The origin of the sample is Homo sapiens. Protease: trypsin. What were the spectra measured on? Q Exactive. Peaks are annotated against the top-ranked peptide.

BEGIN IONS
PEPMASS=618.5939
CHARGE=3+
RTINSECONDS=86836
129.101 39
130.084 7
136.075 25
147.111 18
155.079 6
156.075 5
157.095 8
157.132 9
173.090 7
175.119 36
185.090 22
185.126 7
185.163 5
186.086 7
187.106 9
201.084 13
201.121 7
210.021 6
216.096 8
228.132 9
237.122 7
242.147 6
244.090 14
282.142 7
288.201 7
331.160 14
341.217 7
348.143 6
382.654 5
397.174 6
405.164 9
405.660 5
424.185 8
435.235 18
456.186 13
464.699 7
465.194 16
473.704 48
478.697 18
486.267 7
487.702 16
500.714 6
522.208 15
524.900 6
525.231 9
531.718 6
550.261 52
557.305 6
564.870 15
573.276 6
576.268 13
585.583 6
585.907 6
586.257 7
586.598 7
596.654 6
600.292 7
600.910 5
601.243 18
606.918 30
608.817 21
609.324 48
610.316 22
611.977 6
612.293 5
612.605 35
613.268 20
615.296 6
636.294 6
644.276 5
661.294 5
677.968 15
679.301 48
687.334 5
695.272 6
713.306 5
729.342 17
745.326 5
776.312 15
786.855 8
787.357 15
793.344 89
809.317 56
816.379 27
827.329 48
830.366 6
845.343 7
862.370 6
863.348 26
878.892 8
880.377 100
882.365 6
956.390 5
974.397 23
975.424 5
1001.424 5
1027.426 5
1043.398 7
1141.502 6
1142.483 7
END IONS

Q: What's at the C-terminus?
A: R, that is, arginine.

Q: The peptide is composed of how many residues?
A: 15 residues in total.

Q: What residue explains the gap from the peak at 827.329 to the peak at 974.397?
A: With a residue mass of 147.068, phenylalanine (F) matches the gap of 147.068.

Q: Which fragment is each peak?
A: 175.12 y1 +R | 288.20 y2 +I | 435.24 y3 +M[Oxidation] | 550.26 y4 +D | 679.30 y5 +E | 793.34 y6 +N | 397.17 y6 2+ | 880.38 y7 +S | 201.08 b2 +EA | 827.33 b7 | 974.40 b8 +F | 487.70 b8 2+ | 486.27 y4-CH4SO | 661.29 y5-H2O | 729.34 y6-CH4SO | 776.31 y6-NH3 | 816.38 y7-CH4SO | 862.37 y7-H2O | 863.35 y7-NH3 | 695.27 b6-H2O | 348.14 b6-H2O 2+ | 809.32 b7-H2O | 405.16 b7-H2O 2+ | 956.39 b8-H2O | 478.70 b8-H2O 2+ | 522.21 b9-H2O 2+ | 173.09 a2 | 157.13 internal-AI-CO | 185.13 internal-AI | 216.10 internal-NE-CO | 244.09 internal-NE

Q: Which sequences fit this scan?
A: EAIHDM[Oxidation]NFSNEDM[Oxidation]IR
Probability: 98%
Could also be: none in contention

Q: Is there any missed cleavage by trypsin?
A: No.